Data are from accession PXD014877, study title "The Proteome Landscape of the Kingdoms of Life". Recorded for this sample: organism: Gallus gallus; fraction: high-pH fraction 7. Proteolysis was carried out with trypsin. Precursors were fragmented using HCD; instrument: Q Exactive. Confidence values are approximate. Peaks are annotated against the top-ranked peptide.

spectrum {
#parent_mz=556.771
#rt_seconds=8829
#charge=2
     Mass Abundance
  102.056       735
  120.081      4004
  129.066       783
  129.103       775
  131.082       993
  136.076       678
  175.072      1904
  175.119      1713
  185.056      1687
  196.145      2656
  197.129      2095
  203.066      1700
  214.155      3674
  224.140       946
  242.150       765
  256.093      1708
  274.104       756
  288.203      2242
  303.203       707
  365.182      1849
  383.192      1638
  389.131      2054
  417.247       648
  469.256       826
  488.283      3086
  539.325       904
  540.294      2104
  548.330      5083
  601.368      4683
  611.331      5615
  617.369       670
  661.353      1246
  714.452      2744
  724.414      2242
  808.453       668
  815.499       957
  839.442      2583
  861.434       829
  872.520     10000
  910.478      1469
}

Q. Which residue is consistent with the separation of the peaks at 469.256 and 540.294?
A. The gap equals 71.038 and corresponds to alanine (A), which has a residue mass of 71.037.

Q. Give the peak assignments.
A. {"175.119": "y1", "469.256": "y3", "540.294": "y4", "611.331": "y5", "724.414": "y6", "839.442": "y7", "910.478": "y8", "203.066": "b2", "274.104": "b3", "389.131": "b4", "185.056": "b2-H2O", "256.093": "b3-H2O", "175.072": "a2", "120.081": "F immonium"}

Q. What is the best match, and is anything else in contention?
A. DSADIAAFFR, 0.99
Likely interfering peptide: QIGTLLAELR/2 at m/z 557.33, with b2 242.150, y2 288.203, y3 417.247, y4 488.283, y5 601.368, y6 714.452, y7 815.499, y8 872.520